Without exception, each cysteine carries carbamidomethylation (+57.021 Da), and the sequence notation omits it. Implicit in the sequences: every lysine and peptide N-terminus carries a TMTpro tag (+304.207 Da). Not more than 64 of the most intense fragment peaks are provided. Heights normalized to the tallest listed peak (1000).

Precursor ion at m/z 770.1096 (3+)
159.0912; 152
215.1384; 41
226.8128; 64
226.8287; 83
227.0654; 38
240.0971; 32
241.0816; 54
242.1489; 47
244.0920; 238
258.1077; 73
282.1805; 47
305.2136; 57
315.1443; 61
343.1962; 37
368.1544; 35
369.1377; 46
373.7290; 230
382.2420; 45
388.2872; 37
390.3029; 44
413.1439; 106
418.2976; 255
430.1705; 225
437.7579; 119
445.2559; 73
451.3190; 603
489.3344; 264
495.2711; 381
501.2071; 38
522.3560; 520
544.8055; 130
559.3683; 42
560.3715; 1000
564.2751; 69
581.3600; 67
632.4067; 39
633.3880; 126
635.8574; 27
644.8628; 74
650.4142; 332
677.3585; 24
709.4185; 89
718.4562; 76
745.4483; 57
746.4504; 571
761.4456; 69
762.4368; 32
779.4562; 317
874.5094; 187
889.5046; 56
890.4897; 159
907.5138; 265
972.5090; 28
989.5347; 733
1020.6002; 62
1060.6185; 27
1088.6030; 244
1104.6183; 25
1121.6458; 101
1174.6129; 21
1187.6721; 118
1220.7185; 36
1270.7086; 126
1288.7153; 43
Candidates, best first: {"LAAWQDVVTIQEQAK": 0.99}
Modifications: only the fixed ones
Molecular formula: C92[13C]14H172N22[15N]4O30
Calculated mass: 2307.3084 Da
Precursor mass error: -0.6 ppm
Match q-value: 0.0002
Taxon: Bdellovibrio bacteriovorus
Precursor neutral mass: 2307.307 Da
Ion assignments: y1+ +K 451.3190, y2+ +A 522.3560, y3+ +Q 650.4142, y4+ +E 779.4562, y5+ +Q 907.5138, y6+ +I 1020.6002, y7+ +T 1121.6458, y8+ +V 1220.7185, b1+ +L 418.2976, b2+ +A 489.3344, b3+ +A 560.3715, b4+ +W 746.4504, b5+ +Q 874.5094, b6+ +D 989.5347, b7+ +V 1088.6030, b8+ +V 1187.6721, b9+ +T 1288.7153, y3-H2O+ 632.4067, y3-NH3+ 633.3880, y4-H2O+ 761.4456, y4-NH3+ 762.4368, y5-H2O+ 889.5046, y5-NH3+ 890.4897, y5-H2O++ 445.2559, y7-NH3+ 1104.6183, b6-NH3+ 972.5090, b9-H2O+ 1270.7086, a1+ 390.3029, a4+ 718.4562, int(TI) 215.1384, int(QE-H2O) 240.0971, int(IQ) 242.1489, int(QD) 244.0920, int(QE) 258.1077, int(WQ) 315.1443, int(TIQ) 343.1962, int(WQD) 430.1705, int(AWQD) 501.2071, immonium W 159.0912, whole tag 305.2136

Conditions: The sample was obtained from Bdellovibrio bacteriovorus HD100. Proteins were cut into peptides with trypsin. Analysis was carried out on Orbitrap Fusion Lumos.